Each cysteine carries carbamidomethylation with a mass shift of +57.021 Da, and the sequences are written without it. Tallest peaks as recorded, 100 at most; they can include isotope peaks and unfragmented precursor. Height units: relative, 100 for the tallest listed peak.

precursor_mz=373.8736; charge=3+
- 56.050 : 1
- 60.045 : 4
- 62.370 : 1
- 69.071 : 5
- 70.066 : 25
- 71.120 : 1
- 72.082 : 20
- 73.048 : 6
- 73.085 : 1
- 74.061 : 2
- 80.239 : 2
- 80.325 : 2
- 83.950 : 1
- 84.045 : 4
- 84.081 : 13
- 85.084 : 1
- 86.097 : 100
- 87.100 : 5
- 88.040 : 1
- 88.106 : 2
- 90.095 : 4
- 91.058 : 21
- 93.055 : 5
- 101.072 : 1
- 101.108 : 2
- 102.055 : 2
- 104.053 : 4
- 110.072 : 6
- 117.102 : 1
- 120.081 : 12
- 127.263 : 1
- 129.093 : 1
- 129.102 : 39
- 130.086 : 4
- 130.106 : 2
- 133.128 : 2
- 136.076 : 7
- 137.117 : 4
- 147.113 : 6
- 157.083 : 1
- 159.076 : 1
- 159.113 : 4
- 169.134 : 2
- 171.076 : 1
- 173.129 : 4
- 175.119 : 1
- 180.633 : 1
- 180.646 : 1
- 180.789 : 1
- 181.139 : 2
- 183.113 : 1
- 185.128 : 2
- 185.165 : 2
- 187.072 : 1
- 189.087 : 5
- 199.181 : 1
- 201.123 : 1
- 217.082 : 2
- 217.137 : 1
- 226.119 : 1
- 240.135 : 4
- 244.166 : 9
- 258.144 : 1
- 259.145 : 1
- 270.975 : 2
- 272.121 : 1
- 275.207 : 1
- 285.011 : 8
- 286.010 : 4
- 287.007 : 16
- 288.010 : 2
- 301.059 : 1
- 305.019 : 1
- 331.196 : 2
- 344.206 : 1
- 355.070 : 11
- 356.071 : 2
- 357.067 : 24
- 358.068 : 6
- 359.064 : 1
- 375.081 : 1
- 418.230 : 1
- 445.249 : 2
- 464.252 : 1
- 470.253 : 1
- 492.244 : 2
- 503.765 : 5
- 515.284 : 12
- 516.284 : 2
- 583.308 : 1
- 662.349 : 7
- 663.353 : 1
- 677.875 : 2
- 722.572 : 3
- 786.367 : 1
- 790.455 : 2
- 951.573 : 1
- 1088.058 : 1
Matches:
#1 ISEKFPSSPK (prob. 0.99)
Modified residues: none
Chemical formula: C51H82N12O16
Precursor error: +1.6 ppm
Protein match: Eukaryotic translation initiation factor 2-alpha kinase 3 (EIF2AK3, Q9NZJ5)
Location: 403-412
Taxon: Homo sapiens
Precursor neutral mass: 1118.599 Da
Stretches of unproven order: none
Fragment matches:
ion	m/z
y1	147.113
y1++	74.061
y2	244.166
y3	331.196
y4	418.230
y5	515.284
y5++	258.144
y6	662.349
y7	790.455
y9++	503.765
b2	201.123
y1-H2O	129.102
y1-NH3	130.086
b2-H2O	183.113
a2	173.129
internal-SE-CO	189.087
internal-SE	217.082
internal-SEKF	492.244
S immonium	60.045
P immonium	70.066
E-H2O immonium	84.045
K-NH3 immonium	84.081
L/I immonium	86.097
K immonium	101.108
E immonium	102.055
F immonium	120.081
K-NH3 immonium isotope	85.084
L/I immonium isotope	87.100
y1-H2O isotope	130.106
y5 isotope	516.284
y6 isotope	663.353

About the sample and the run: This sample is of Homo sapiens origin. Conditions of this sample: strain: U2OS; material: cells; method: SILAC labelling, Q Exactive. Proteolysis was carried out with trypsin. The spectra were recorded with HCD fragmentation.